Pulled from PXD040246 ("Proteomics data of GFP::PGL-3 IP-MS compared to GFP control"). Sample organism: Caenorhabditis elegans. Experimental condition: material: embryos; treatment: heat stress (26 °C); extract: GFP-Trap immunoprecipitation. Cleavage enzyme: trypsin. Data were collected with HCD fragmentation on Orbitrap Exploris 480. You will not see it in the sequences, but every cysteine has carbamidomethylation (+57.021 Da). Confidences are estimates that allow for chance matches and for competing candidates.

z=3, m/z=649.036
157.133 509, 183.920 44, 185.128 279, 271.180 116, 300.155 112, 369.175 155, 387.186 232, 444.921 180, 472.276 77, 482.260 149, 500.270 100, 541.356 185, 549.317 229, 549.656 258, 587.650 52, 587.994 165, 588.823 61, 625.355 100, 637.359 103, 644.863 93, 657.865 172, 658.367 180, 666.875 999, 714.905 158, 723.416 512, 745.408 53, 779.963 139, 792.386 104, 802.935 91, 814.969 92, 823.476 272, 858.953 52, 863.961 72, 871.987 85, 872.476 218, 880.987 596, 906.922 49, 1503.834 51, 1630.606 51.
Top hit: ALDSIIPPQRPTDRPLR - 90%
Chemical formula: C85H145N27O25 | Share of listed intensity explained: 83% | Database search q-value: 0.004 | Protein: Elongation factor 1-alpha (eef-1A.1, P53013) | Position in protein: 231-247 | Species: Caenorhabditis elegans | Stretches of unproven order: P7-D13, R14-R17
Fragment annotation:
541.36  y4+
271.18  y4++
666.88  y11++
723.42  y12++
779.96  y13++
823.48  y14++
549.32  y14+++
880.99  y15++
625.36  y16+++
185.13  b2+
300.16  b3+
387.19  b4+
500.27  b5+
657.87  y11-H2O++
658.37  y11-NH3++
714.91  y12-NH3++
814.97  y14-NH3++
871.99  y15-H2O++
872.48  y15-NH3++
369.18  b4-H2O+
482.26  b5-H2O+
157.13  a2+
472.28  a5+
549.66  y14+++ iso1